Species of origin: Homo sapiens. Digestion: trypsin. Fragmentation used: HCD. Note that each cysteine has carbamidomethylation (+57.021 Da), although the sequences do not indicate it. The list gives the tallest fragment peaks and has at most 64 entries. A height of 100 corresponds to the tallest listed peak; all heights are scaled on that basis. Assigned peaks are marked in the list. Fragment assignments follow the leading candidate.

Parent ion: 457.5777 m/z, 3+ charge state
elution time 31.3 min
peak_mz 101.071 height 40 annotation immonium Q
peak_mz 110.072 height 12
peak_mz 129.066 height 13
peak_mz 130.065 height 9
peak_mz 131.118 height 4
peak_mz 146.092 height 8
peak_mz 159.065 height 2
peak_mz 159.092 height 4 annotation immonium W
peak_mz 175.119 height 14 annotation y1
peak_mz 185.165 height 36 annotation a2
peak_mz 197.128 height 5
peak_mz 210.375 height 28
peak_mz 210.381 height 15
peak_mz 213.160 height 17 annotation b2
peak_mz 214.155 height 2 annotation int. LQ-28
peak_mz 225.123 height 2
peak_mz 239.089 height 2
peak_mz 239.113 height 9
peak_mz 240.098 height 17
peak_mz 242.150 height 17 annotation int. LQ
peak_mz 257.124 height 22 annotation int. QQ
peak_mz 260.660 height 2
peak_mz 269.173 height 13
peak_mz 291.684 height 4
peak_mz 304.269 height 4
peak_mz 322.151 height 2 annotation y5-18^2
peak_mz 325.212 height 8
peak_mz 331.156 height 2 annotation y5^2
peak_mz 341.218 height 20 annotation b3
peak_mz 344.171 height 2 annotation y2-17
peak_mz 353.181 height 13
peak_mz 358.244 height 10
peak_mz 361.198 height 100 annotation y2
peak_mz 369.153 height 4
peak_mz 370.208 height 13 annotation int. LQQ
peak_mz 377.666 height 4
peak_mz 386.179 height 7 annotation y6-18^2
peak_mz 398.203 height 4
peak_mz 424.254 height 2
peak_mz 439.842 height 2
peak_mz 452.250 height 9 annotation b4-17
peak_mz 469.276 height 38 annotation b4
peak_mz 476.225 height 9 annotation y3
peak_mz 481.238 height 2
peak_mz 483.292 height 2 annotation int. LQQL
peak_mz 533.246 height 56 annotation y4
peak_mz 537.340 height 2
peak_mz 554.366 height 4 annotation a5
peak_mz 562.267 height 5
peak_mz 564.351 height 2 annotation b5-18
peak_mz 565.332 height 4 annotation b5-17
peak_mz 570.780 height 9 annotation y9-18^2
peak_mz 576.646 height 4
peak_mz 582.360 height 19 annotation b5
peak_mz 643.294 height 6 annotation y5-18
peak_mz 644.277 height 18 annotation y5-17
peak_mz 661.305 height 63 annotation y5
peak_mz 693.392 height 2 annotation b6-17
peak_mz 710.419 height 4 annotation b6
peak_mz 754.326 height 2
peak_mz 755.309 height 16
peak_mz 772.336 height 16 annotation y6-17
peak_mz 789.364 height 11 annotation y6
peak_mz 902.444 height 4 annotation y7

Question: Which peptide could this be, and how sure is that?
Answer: VLQQLQQGDWR, 99%